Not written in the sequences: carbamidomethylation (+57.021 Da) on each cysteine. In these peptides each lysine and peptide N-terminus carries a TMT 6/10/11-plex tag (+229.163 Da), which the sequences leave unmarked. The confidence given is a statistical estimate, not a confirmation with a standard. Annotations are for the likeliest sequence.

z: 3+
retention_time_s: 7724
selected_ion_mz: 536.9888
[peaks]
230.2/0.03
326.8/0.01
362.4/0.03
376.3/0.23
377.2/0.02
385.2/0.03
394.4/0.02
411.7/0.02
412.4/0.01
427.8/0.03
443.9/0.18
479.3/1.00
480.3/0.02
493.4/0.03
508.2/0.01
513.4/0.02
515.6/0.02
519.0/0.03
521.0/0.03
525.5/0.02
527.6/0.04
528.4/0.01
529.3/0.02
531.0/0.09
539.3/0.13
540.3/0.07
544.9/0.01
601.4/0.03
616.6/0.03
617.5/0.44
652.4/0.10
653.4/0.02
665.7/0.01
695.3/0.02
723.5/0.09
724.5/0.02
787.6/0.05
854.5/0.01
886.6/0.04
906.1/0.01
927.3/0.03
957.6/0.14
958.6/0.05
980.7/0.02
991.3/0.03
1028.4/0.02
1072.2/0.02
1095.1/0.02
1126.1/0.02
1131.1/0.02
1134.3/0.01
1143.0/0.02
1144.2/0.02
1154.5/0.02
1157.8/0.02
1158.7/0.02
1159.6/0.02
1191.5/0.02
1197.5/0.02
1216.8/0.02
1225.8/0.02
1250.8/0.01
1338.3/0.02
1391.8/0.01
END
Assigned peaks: y1 at 376.3, y2 at 539.3, y3 at 652.4, y4 at 723.5, y4(2+) at 362.4, b4 at 601.4, b5 at 787.6, b5(2+) at 394.4, b6 at 886.6, b6(2+) at 443.9, b7 at 957.6, b7(2+) at 479.3, b9(2+) at 617.5, b5-18(2+) at 385.2, parent-18(3+) at 531.0, y1 13C at 377.2, y3 13C at 653.4, y4 13C at 724.5, b7 13C at 958.6
Sequence: GTNVWVALYK [very strong, 99%]
Modifications: only the fixed ones
Chemical formula: C71[13C]8H123N15[15N]2O18
Precursor mass error: +0.3 ppm
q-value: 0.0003
Protein's organism: Homo sapiens
Order not shown by the fragments: G1-V4

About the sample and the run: Source organism: Homo sapiens. Protease for the digest: trypsin. Spectra were acquired by CID fragmentation; the instrument was Orbitrap Fusion. Expect fragment mass errors of up to 0.5 m/z.